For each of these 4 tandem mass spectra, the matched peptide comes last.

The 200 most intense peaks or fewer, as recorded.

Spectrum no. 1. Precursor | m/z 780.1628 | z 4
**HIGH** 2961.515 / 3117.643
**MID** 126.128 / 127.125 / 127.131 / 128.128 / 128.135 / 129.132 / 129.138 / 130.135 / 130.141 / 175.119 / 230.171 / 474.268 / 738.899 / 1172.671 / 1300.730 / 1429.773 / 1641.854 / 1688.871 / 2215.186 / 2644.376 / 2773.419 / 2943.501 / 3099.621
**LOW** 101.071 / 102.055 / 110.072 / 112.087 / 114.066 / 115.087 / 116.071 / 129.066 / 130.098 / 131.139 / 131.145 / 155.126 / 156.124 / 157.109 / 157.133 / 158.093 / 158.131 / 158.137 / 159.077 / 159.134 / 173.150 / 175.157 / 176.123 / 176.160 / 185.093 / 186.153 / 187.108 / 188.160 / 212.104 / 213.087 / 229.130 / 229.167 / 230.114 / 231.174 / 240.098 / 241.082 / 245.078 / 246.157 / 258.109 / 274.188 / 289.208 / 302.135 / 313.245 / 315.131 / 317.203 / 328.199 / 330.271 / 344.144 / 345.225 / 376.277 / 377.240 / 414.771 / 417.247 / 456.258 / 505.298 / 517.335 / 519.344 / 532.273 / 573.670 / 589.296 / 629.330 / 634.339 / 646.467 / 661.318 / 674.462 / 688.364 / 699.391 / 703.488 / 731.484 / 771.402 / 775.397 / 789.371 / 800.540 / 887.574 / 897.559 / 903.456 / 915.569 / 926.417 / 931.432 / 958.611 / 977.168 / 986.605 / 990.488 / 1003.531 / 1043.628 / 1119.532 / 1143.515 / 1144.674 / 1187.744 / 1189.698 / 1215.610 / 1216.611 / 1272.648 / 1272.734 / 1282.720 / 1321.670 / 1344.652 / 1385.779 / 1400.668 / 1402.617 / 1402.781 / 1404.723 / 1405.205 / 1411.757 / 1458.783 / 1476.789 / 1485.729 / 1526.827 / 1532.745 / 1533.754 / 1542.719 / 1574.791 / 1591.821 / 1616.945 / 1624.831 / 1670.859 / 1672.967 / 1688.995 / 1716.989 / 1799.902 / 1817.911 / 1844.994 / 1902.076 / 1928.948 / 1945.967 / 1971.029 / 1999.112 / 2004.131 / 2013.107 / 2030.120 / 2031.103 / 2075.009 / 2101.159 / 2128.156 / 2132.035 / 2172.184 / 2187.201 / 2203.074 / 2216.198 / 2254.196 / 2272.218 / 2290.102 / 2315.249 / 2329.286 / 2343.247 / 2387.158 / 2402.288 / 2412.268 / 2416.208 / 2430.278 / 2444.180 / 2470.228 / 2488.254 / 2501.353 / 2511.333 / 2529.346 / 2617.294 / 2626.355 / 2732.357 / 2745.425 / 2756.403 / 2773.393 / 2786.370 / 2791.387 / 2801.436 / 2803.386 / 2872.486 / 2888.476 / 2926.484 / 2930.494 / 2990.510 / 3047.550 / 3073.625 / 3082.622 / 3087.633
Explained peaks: 175.119 [y1+ +R] | 246.157 [y2+ +A] | 345.225 [y3+ +V] | 474.268 [y4+ +E] | 589.296 [y5+ +D] | 688.364 [y6+ +V] | 775.397 [y7+ +S] | 903.456 [y9+ +GA] | 990.488 [y10+ +S] | 1119.532 [y11+ +E] | 1476.789 [y12+ +K[TMT6plex]] | 738.899 [y12++] | 1591.821 [y13+ +D] | 1688.871 [y14+ +P] | 1817.911 [y15+ +E] | 1945.967 [y16+ +Q] | 2075.009 [y17+ +E] | 2132.035 [y18+ +G] | 2203.074 [y19+ +A] | 2290.102 [y20+ +S] | 2387.158 [y21+ +P] | 2444.180 [y22+ +G] | 2801.436 [y23+ +K[TMT6plex]] | 317.203 [b1+ +[TMT6plex]-S] | 674.462 [b2+ +K[TMT6plex]] | 731.484 [b3+ +G] | 414.771 [b4++ +P] | 915.569 [b5+ +S] | 986.605 [b6+ +A] | 1043.628 [b7+ +G] | 1172.671 [b8+ +E] | 1300.730 [b9+ +Q] | 1429.773 [b10+ +E] | 1526.827 [b11+ +P] | 1641.854 [b12+ +D] | 1999.112 [b13+ +K[TMT6plex]] | 2128.156 [b14+ +E] | 2215.186 [b15+ +S] | 2272.218 [b16+ +G] | 2343.247 [b17+ +A] | 2430.278 [b18+ +S] | 2529.346 [b19+ +V] | 2644.376 [b20+ +D] | 2773.419 [b21+ +E] | 2872.486 [b22+ +V] | 2943.501 [b23+ +A] | 157.109 [y1-H2O+] | 158.093 [y1-NH3+] | 229.130 [y2-NH3+] | 328.199 [y3-NH3+] | 456.258 [y4-H2O+] | 1458.783 [y12-H2O+] | 1574.791 [y13-NH3+] | 1670.859 [y14-H2O+] | 1799.902 [y15-H2O+] | 1928.948 [y16-NH3+] | 897.559 [b5-H2O+] | 1282.720 [b9-H2O+] | 1411.757 [b10-H2O+] | 1624.831 [b12-NH3+] | 2254.196 [b16-H2O+] | 2412.268 [b18-H2O+] | 2511.333 [b19-H2O+] | 2626.355 [b20-H2O+] | 2756.403 [b21-NH3+] | 2926.484 [b23-NH3+] | 289.208 [a1+] | 646.467 [a2+] | 703.488 [a3+] | 887.574 [a5+] | 958.611 [a6+] | 1144.674 [a8+] | 1272.734 [a9+] | 2187.201 [a15+] | 2315.249 [a17+] | 2402.288 [a18+] | 2501.353 [a19+] | 2745.425 [a21+] | 3117.643 [parent+] | 129.066 [AG internal] | 159.077 [SA internal] | 185.093 [PS internal] | 187.108 [SV internal] | 213.087 [PD internal] | 230.114 [EQ-CO internal] | 240.098 [EQ-H2O internal] | 245.078 [DE internal] | 258.109 [EQ internal] | 302.135 [SVD internal] | 315.131 [GEQ internal] | 344.144 [VDE internal] | 699.391 [EPDK[TMT6plex] internal] | 101.071 [immonium Q] | 102.055 [immonium E] | 112.087 [immonium R-NH3] | 230.171 [cleaved tag] | 126.128 [reporter] | 127.125 [reporter] | 127.131 [reporter] | 128.128 [reporter] | 128.135 [reporter] | 129.132 [reporter] | 129.138 [reporter] | 130.135 [reporter] | 130.141 [reporter] | 131.139 [reporter] | 131.145 [reporter] | 176.123 [y1+ 13C] | 231.174 [cleaved tag 13C] | 2216.198 [b15+ 13C]
Best hit: [TMT6plex]-SK[TMT6plex]GPSAGEQEPDK[TMT6plex]ESGASVDEVAR
Estimated probability: 99%
Precursor error: +0.9 ppm; Bonds covered: 23 of 23; From protein: Isoform 2 of Methionine aminopeptidase 2 (METAP2, P50579-2); Order taken from the database: none

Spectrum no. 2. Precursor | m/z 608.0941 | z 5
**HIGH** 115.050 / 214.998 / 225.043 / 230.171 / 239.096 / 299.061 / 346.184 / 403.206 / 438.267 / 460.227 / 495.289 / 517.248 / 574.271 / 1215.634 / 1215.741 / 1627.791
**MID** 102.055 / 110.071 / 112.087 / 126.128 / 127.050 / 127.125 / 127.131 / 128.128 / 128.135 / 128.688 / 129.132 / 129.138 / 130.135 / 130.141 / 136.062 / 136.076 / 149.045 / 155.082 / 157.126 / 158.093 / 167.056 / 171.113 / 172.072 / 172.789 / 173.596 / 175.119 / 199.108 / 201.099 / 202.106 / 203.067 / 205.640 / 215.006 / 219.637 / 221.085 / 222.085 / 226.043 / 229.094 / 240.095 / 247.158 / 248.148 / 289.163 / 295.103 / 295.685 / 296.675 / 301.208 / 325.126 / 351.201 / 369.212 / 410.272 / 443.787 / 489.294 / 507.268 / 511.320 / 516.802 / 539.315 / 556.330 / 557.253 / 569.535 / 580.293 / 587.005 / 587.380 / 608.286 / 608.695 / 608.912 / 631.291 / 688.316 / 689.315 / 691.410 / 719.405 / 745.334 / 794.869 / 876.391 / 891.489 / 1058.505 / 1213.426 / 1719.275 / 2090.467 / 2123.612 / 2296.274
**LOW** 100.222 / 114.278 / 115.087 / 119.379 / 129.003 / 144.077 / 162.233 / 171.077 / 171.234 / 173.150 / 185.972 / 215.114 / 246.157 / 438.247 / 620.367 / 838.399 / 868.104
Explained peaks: 175.119 [y1+ +R] | 289.163 [y3+ +GG] | 346.184 [y4+ +G] | 173.596 [y4++] | 403.206 [y5+ +G] | 202.106 [y5++] | 460.227 [y6+ +G] | 517.248 [y7+ +G] | 574.271 [y8+ +G] | 631.291 [y9+ +G] | 688.316 [y10+ +G] | 745.334 [y11+ +G] | 301.208 [b1+ +[TMT6plex]-A] | 438.267 [b2+ +H] | 219.637 [b2++] | 539.315 [b3+ +T] | 369.212 [b5++ +PT] | 891.489 [b7+ +PG] | 158.093 [y1-NH3+] | 215.114 [y2-NH3+] | 719.405 [b5-H2O+] | 410.272 [a2+] | 511.320 [a3+] | 172.072 [GGG internal] | 229.094 [GGGG internal] | 110.071 [immonium H] | 112.087 [immonium R-NH3] | 136.076 [immonium Y] | 230.171 [cleaved tag] | 126.128 [reporter] | 127.125 [reporter] | 127.131 [reporter] | 128.128 [reporter] | 128.135 [reporter] | 129.132 [reporter] | 129.138 [reporter] | 130.135 [reporter] | 130.141 [reporter]
Best hit: [TMT6plex]-AHTPTPGIYM[Oxidation]GRPTHSGGGGGGGGGGGGGGGGR
Estimated probability: 90%
Precursor error: +0.3 ppm; Bonds covered: 15 of 32; From protein: Transformer-2 protein homolog alpha (TRA2A, Q13595); Order taken from the database: P4-T5, P6-G7, I8-G22

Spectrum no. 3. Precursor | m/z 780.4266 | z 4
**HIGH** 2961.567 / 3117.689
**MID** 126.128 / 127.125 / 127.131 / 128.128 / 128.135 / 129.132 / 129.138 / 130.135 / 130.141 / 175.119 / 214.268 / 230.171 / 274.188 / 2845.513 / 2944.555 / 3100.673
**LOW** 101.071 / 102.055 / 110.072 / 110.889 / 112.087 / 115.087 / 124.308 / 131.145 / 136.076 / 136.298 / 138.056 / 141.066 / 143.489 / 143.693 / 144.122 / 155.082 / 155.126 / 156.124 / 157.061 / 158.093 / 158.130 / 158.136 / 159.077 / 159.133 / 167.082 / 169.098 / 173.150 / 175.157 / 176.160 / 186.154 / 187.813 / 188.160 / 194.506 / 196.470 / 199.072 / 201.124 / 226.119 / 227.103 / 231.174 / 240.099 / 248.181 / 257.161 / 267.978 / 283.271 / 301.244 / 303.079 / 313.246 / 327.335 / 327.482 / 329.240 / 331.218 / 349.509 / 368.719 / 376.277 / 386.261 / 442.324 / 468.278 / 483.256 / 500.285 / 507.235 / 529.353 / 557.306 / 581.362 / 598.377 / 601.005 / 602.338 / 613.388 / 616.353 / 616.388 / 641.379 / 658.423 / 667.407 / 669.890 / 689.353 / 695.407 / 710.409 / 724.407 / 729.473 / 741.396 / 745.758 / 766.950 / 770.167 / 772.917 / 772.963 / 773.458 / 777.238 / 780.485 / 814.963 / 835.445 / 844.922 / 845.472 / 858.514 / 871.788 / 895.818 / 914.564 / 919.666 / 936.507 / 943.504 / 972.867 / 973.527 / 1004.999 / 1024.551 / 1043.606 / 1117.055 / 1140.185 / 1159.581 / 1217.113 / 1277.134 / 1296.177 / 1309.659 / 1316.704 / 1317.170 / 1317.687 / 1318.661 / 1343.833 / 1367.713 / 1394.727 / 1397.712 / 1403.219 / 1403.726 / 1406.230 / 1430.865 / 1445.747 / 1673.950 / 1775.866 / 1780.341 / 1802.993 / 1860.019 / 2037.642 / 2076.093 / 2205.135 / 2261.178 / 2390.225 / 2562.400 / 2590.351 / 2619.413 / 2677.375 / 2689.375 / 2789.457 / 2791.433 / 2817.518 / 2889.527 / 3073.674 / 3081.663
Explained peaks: 175.119 [y1+ +R] | 274.188 [y2+ +V] | 500.285 [y4+ +PE] | 557.306 [y5+ +G] | 914.564 [y6+ +K[TMT6plex]] | 1043.606 [y7+ +E] | 1316.704 [y10+ +GSE] | 1445.747 [y11+ +E] | 844.922 [y13++ +NE] | 1775.866 [y14+ +S] | 2261.178 [y16+ +QK[TMT6plex]] | 2390.225 [y17+ +E] | 2590.351 [y19+ +SI] | 2677.375 [y20+ +S] | 329.240 [b1+ +[TMT6plex]-V] | 442.324 [b2+ +L] | 529.353 [b3+ +S] | 616.388 [b4+ +S] | 729.473 [b5+ +I] | 858.514 [b6+ +E] | 1343.833 [b8+ +QK[TMT6plex]] | 1430.865 [b9+ +S] | 772.963 [b10++ +N] | 1673.950 [b11+ +E] | 1802.993 [b12+ +E] | 1860.019 [b13+ +G] | 2076.093 [b15+ +SE] | 2205.135 [b16+ +E] | 2562.400 [b17+ +K[TMT6plex]] | 2619.413 [b18+ +G] | 2845.513 [b20+ +PE] | 2944.555 [b21+ +V] | 158.093 [y1-NH3+] | 257.161 [y2-NH3+] | 483.256 [y4-NH3+] | 598.377 [b4-H2O+] | 301.244 [a1+] | 2817.518 [a20+] | 616.353 [EEK[TMT6plex] internal] | 641.379 [EK[TMT6plex]GP internal] | 101.071 [immonium Q] | 102.055 [immonium E] | 112.087 [immonium R-NH3] | 230.171 [cleaved tag] | 126.128 [reporter] | 127.125 [reporter] | 127.131 [reporter] | 128.128 [reporter] | 128.135 [reporter] | 129.132 [reporter] | 129.138 [reporter] | 130.135 [reporter] | 130.141 [reporter] | 131.145 [reporter] | 231.174 [cleaved tag 13C] | 773.458 [b10++ 13C]
Best hit: [TMT6plex]-VLSSIEQK[TMT6plex]SNEEGSEEK[TMT6plex]GPEVR
Estimated probability: 99%
Precursor error: +0.3 ppm; Bonds covered: 18 of 21; From protein: 14-3-3 protein sigma (SFN, P31947); Order taken from the database: Q7-K8, S14-E15, P19-E20

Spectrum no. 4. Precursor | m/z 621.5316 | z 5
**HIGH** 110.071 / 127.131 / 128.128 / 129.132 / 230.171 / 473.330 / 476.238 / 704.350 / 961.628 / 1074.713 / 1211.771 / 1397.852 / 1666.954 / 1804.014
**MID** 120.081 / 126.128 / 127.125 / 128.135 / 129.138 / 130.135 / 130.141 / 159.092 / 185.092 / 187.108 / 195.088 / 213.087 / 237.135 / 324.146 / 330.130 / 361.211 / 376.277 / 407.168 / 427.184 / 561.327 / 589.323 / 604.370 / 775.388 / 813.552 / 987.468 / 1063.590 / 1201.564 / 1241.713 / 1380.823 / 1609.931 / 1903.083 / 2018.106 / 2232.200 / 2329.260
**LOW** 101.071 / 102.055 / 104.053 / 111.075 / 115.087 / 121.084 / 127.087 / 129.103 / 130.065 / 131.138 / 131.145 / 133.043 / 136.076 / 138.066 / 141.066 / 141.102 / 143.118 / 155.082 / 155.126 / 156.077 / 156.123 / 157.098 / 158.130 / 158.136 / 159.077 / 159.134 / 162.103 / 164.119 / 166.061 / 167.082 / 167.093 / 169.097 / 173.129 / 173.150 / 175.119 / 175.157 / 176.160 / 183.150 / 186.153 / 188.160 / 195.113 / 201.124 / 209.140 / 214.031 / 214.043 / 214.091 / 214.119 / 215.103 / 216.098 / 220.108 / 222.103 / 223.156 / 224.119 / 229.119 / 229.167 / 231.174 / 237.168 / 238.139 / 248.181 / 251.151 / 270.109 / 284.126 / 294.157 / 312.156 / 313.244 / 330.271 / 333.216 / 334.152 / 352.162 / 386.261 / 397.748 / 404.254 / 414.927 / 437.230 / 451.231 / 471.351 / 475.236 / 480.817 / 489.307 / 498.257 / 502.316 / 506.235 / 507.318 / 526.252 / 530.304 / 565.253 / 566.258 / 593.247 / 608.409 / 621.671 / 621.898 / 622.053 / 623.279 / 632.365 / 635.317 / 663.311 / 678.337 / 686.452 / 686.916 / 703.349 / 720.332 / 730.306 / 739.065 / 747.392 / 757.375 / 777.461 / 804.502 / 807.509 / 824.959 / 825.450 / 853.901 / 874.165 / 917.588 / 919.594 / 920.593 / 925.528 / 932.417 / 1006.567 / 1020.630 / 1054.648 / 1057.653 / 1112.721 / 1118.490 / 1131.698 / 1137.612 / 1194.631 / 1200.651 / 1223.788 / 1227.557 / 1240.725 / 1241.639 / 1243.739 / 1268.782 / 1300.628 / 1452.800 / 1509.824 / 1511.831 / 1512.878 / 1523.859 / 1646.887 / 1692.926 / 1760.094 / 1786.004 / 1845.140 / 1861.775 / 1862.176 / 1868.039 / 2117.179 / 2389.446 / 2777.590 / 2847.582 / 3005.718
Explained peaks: 376.277 [y1+ +K[TMT6plex]] | 473.330 [y2+ +P] | 237.168 [y2++] | 604.370 [y3+ +M] | 961.628 [y4+ +K[TMT6plex]] | 1074.713 [y5+ +L] | 1211.771 [y6+ +H] | 1397.852 [y7+ +W] | 1512.878 [y8+ +D] | 1609.931 [y9+ +P] | 1666.954 [y10+ +G] | 1804.014 [y11+ +H] | 1903.083 [y12+ +V] | 2018.106 [y13+ +D] | 2117.179 [y14+ +V] | 2232.200 [y15+ +D] | 2329.260 [y16+ +P] | 1200.651 [y17++ +A] | 361.211 [b1+ +[TMT6plex]-M] | 476.238 [b2+ +D] | 589.323 [b3+ +I] | 704.350 [b4+ +D] | 775.388 [b5+ +A] | 987.468 [b7+ +PD] | 1201.564 [b9+ +VD] | 1300.628 [b10+ +V] | 853.901 [b14++] | 1380.823 [y7-NH3+] | 1786.004 [y11-H2O+] | 757.375 [b5-H2O+] | 1241.639 [b18-H2O++] | 333.216 [a1+] | 561.327 [a3+] | 747.392 [a5+] | 127.087 [GP-CO internal] | 141.102 [AP-CO internal] | 155.082 [GP internal] | 167.093 [HG-CO internal] | 169.097 [AP internal] | 185.092 [PD-CO internal] | 187.108 [DV-CO internal] | 195.088 [HG internal] | 201.124 [DI-CO internal] | 209.140 [VH-CO internal] | 213.087 [PD internal] | 215.103 [DV internal] | 223.156 [HL-CO internal] | 229.119 [DI internal] | 237.135 [VH internal] | 251.151 [HL internal] | 270.109 [GPD internal] | 284.126 [DAP internal] | 294.157 [VHG internal] | 312.156 [PDV internal] | 324.146 [WH internal] | 330.130 [DVD internal] | 352.162 [DVH internal] | 407.168 [HGPD internal] | 427.184 [PDVD internal] | 437.230 [WHL internal] | 451.231 [VDVH internal] | 471.351 [LK[TMT6plex] internal] | 489.307 [K[TMT6plex]M internal] | 526.252 [PDVDV internal] | 608.409 [HLK[TMT6plex] internal] | 663.311 [PDVDVH internal] | 1006.567 [PDWHLK[TMT6plex] internal] | 104.053 [immonium M] | 110.071 [immonium H] | 159.092 [immonium W] | 230.171 [cleaved tag] | 126.128 [reporter] | 127.125 [reporter] | 127.131 [reporter] | 128.128 [reporter] | 128.135 [reporter] | 129.132 [reporter] | 129.138 [reporter] | 130.135 [reporter] | 130.141 [reporter] | 131.138 [reporter] | 131.145 [reporter] | 111.075 [immonium H 13C] | 214.091 [PD internal 13C] | 231.174 [cleaved tag 13C] | 238.139 [VH internal 13C]
Best hit: [TMT6plex]-MDIDAPDVDVHGPDWHLK[TMT6plex]MPK[TMT6plex]
Estimated probability: 99%
Precursor error: -0.7 ppm; Bonds covered: 20 of 20; From protein: Neuroblast differentiation-associated protein AHNAK (AHNAK, Q09666); Order taken from the database: none

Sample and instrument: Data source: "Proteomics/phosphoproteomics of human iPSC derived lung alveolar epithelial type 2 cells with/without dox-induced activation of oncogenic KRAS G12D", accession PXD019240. Sample origin: Homo sapiens. Digestion of the proteins employed trypsin. Recorded on Q Exactive HF-X. Fragment peaks have been charge-reduced to 1+ wherever their charge could be determined.